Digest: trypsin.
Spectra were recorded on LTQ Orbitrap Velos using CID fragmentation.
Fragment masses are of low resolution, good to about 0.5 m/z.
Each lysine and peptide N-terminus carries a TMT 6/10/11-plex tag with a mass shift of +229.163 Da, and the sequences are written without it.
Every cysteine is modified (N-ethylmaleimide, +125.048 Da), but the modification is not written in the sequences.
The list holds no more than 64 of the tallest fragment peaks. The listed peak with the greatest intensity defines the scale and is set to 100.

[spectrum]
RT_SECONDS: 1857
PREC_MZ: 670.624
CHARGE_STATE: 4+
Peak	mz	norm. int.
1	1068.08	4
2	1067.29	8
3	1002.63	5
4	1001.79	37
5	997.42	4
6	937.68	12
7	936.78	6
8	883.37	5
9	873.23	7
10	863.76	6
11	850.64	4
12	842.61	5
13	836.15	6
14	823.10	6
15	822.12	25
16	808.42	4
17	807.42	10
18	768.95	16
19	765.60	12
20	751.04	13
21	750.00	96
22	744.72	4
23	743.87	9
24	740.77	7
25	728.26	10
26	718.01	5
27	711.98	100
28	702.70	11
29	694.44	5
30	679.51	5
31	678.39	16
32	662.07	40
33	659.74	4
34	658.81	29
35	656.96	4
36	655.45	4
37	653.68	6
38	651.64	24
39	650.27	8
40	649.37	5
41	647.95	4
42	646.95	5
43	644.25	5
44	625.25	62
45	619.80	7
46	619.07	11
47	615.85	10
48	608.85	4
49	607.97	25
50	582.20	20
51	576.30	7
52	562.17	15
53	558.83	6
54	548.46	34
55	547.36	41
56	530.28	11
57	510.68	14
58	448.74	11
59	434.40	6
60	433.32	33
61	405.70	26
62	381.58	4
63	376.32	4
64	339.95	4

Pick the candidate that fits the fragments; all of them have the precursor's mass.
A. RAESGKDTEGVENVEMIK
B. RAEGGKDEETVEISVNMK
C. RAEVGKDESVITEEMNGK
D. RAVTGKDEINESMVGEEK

Best fit: C
Ion types: b and y; matched: 6 for A, 10 for B, 23 for C and 6 for D.

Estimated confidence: firm
Assigned peaks: y_1 376.32 | y_2 433.32 | y_2 13C 434.40 | y_3-NH3 530.28 | y_3 547.36 | b_12^3 582.20 | b_7^2 607.97 | y_9^2 or b_13^3 625.25 | y_4 678.39 | y_4 13C 679.51 | b_15^3 711.98 | b_16^3 750.00 | b_10^2 or y_17^3 765.60 | b_17^3 768.95 | y_5 807.42 | y_5 13C 808.42 | b_11^2 822.12 | b_14^2 1001.79 | b_15^2 1067.29